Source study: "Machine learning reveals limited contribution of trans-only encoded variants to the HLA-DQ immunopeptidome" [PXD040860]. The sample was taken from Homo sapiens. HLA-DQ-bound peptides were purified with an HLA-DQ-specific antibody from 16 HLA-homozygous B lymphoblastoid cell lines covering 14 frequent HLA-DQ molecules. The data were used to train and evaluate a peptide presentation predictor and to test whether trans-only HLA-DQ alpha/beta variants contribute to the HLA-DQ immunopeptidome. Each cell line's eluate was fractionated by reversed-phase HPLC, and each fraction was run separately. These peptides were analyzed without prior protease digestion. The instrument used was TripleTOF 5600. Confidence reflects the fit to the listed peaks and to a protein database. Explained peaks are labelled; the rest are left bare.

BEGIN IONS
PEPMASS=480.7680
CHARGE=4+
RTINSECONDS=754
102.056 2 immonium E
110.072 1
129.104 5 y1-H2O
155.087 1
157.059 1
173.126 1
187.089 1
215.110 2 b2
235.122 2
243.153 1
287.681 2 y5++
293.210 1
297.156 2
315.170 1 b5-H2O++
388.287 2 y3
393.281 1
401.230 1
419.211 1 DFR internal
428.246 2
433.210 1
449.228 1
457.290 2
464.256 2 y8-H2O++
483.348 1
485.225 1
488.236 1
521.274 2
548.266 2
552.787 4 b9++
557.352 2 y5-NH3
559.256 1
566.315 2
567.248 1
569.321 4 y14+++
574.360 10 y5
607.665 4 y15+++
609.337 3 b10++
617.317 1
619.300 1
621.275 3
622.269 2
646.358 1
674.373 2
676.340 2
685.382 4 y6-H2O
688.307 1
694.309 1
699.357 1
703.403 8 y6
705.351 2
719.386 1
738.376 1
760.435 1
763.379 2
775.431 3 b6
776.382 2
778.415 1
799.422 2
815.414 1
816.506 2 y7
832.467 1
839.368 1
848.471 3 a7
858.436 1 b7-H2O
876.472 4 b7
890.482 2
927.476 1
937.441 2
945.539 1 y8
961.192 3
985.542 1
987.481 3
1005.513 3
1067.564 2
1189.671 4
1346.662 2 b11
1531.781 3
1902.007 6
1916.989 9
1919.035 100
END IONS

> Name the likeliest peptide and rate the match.
1) VDFREKTVEIEGEKIK (firm)